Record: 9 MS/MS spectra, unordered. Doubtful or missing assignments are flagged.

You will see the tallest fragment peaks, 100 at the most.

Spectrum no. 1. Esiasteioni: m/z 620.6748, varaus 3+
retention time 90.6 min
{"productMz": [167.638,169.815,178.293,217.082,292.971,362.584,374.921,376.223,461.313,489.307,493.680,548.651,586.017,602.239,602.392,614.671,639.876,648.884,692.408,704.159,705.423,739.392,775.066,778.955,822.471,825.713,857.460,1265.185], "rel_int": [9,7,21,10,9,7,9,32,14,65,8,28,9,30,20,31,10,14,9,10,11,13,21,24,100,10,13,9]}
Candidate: SESFIQHIVSLVHHVK
Chance of being right: 90%
Peaks accounted for: y11^2 648.884, y12^2 705.423, y13^2 778.955, y14^2 822.471, y14^3 548.651, b2 217.082, b13^2 739.392, b15^2 857.460, y11-H2O^2 639.876, parent-H2O^3 614.671

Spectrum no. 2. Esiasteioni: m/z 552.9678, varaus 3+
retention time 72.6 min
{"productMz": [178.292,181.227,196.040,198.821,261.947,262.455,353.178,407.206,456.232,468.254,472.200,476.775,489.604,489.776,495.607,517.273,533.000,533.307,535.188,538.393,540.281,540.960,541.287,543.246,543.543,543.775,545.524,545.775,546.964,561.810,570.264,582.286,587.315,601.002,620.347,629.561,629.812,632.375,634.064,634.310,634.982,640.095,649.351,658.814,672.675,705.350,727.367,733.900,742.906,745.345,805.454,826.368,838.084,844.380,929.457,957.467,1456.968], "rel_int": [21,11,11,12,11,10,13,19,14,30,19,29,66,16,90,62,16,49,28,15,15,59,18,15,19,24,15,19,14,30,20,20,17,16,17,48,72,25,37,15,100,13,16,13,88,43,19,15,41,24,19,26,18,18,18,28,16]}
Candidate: ATPTLNQLLTSPSSAR
Chance of being right: 65%
Peaks accounted for: y5 517.273, y7 705.350, y7^2 353.178, y11^2 587.315, y14^2 742.906, y14^3 495.607, y14-H2O^2 733.900, parent-H2O^3 546.964

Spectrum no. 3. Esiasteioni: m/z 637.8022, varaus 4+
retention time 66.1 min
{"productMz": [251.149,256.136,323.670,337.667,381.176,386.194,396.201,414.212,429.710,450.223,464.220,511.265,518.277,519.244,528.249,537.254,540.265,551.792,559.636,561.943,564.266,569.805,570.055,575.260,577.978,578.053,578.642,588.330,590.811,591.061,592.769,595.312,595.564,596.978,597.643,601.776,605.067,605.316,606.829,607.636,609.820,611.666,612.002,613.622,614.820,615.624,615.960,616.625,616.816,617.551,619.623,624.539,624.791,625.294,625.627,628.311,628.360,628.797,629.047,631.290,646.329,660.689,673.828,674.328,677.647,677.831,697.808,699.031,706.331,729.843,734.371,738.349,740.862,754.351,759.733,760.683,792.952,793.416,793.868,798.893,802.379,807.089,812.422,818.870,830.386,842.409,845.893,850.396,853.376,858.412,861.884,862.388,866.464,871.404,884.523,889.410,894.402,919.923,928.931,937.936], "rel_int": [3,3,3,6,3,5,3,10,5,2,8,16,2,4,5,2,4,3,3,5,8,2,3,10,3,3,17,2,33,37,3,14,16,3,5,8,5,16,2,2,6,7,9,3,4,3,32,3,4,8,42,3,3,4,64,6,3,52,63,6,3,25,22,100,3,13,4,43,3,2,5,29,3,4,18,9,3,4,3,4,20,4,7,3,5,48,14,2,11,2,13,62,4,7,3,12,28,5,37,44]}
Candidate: HIYPYPSSQEDEEWLRPVM[+15.9949]R
Chance of being right: 98%
Peaks accounted for: y4 518.277, y8^2 551.792, y10^2 673.828, y11^2 738.349, y12^2 802.379, y13^2 845.893, y13^3 564.266, y14^2 889.410, y15^2 937.936, y15^3 625.627, b2 251.149, b3 414.212, b4 511.265, b4^2 256.136, b5 674.328, b5^2 337.667, b6^2 386.194, b7 858.412, b7^2 429.710, b9^2 537.254, b10^2 601.776, b16^3 677.647, y12-NH3^2 793.868, y15-H2O^2 928.931, b3-H2O 396.201, b8-H2O^2 464.220, b9-H2O^2 528.249, b10-H2O^2 592.769, a5 646.329

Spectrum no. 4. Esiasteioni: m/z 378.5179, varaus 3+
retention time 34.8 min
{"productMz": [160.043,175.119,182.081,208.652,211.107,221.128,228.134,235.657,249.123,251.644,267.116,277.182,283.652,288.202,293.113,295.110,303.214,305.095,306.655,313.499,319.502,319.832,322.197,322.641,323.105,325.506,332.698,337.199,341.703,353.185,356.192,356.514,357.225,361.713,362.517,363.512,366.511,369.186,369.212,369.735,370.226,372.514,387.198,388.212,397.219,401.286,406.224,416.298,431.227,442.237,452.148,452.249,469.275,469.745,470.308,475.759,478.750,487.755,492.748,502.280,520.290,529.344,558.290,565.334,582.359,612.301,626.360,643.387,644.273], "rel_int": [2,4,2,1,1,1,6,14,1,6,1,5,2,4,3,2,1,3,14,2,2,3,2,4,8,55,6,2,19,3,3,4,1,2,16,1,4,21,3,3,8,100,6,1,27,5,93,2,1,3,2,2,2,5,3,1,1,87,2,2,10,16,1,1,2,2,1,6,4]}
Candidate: [+27.9949]-MYEEHLKR
Chance of being right: 85%
Peaks accounted for: y1 175.119, y2 303.214, y3 416.298, y3^2 208.652, y4^2 277.182, y5^2 341.703, y6^2 406.224, y7^2 487.755, y7^3 325.506, b1 160.043, b2 323.105, b3 452.148, y5-H2O^2 332.698, y6-H2O^2 397.219, y7-H2O^2 478.750, b2-H2O 305.095, a2 295.110, parent-H2O^3 372.514, internal YE 293.113

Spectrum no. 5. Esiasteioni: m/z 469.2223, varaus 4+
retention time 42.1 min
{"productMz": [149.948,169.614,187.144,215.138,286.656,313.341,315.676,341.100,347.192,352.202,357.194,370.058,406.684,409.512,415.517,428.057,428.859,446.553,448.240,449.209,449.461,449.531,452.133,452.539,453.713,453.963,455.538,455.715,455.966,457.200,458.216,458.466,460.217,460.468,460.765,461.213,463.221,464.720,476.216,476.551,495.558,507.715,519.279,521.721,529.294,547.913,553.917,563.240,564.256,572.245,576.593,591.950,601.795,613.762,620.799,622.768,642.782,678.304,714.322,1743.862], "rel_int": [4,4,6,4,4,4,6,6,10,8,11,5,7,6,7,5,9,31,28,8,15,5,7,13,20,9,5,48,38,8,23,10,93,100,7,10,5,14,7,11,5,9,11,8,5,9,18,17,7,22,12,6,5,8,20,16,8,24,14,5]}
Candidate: TLKGETTTEAVDAATAEK plus a calcium ion in place of two protons (+37.947 Da), site not determined
Chance of being right: 90%
Peaks accounted for: y3 347.192, y4 448.240, y5 519.279, y9^2 457.200, y10^2 521.721, y11^2 572.245, y12^2 622.768, y16^3 553.917, b2 215.138, b5 529.294, b6^2 315.676, b12^2 642.782, b13^2 678.304, y6-H2O^2 286.656, y11-H2O^2 563.240, y12-H2O^2 613.762, b7-H2O^2 357.194, a2 187.144, parent-H2O^4 464.720

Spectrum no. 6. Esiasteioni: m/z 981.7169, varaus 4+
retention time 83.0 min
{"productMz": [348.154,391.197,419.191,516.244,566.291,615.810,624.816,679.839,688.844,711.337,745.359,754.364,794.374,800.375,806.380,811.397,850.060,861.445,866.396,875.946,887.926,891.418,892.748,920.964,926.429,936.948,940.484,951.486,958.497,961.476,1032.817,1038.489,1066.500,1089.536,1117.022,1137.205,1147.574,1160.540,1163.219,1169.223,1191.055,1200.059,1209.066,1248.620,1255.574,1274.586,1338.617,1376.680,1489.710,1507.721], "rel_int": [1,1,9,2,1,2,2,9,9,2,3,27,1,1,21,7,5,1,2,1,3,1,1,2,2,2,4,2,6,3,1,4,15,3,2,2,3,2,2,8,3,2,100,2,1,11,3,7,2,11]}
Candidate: PSYAPPPTPAPATQMPSTPGFVGYNPYSHLAYNNYR
Chance of being right: 90%
Peaks accounted for: y14^2 866.396, y18^2 1066.500, y18^3 711.337, y19^2 1117.022, y20^2 1160.540, y21^2 1209.066, y21^3 806.380, y22^2 1274.586, y22^3 850.060, y23^2 1338.617, y23^3 892.748, y24^3 926.429, y28^3 1038.489, y32^3 1169.223, b3 348.154, b4 419.191, b5 516.244, b8 811.397, b12 1147.574, b13 1248.620, b14 1376.680, b15 1507.721, y21-H2O^2 1200.059, b10-H2O 961.476, b15-H2O 1489.710, a4 391.197, internal PAPATQ 566.291

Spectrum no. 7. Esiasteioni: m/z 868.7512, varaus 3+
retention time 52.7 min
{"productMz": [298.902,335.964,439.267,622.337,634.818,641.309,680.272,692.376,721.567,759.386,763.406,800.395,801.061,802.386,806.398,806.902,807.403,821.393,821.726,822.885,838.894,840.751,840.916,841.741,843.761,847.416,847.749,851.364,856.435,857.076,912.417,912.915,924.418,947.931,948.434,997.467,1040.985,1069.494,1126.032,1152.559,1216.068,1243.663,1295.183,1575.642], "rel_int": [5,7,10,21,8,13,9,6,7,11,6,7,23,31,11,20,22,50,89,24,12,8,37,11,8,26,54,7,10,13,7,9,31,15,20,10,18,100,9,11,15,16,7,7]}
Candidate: AAGPGLGSVAM[+15.9949]GPR[+14.0157]QHYPYGGPYDR
Chance of being right: 35%
Peaks accounted for: y8 924.418, y14^2 838.894, y15^2 912.417, y16^2 947.931, y17^2 997.467, y18^2 1040.985, y19^2 1069.494, y20^2 1126.032, y22^3 802.386, y23^3 821.393, b16^2 759.386, b17^2 840.916, b9-H2O 692.376, b10-H2O 763.406, parent-CH4SO^3 847.416, y23^3 13C 821.726, parent-CH4SO^3 13C 847.749, y15^2 13C 912.915, y16^2 13C 948.434

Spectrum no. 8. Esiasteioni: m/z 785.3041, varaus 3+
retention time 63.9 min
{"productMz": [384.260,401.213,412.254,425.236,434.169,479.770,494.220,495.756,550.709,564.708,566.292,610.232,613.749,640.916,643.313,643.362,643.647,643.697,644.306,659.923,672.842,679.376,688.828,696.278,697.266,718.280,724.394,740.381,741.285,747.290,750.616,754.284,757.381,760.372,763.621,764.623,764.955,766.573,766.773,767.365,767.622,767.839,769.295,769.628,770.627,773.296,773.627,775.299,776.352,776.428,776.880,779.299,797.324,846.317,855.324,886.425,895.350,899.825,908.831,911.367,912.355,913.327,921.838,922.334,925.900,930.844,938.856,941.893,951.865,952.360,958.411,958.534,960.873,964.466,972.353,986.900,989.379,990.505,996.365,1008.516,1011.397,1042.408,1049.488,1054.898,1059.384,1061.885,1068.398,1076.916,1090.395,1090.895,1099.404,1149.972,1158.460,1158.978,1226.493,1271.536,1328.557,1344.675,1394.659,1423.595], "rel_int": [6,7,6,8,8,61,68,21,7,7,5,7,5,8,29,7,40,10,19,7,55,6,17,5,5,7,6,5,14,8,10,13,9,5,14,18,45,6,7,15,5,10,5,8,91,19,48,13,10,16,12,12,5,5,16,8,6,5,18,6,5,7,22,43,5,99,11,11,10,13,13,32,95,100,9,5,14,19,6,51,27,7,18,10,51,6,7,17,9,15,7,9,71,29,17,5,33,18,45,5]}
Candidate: no peptide assigned

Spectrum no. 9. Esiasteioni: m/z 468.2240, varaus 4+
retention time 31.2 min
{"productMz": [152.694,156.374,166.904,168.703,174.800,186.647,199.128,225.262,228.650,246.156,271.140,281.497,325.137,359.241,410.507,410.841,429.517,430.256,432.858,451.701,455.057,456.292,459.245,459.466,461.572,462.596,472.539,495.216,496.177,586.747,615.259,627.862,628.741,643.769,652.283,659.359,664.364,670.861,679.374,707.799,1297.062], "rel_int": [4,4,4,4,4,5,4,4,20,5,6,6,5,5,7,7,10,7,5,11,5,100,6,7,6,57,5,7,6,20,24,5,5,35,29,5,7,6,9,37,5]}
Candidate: SHHAPMSPGSS[-18.0106]GGGGQPLAR
Chance of being right: 30%
Lower-ranked matches: SHHAPMSPGS[-18.0106]SGGGGQPLAR (prob. 5%)
The fragments leave the site open.
Peaks accounted for (top candidate): y2 246.156, y3 359.241, y4 456.292, y4^2 228.650, b9^2 451.701, b10^2 495.216, b13^2 586.747, b14^2 615.259, b14^3 410.507, b15^2 643.769, b15^3 429.517, b16^2 707.799, b14^3 13C 410.841

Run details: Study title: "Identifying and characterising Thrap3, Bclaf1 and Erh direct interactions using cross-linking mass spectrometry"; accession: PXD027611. The specimen is from Mus musculus. Recorded for this sample: strain: mouse embryonic stem cells; material: nuclear extract; treatment: DSSO cross-linking; extract: anti-ARID1A immunoprecipitation, high-pH reversed-phase fractionated. Protease used: trypsin. Spectra were recorded on Orbitrap Fusion Lumos using CID fragmentation.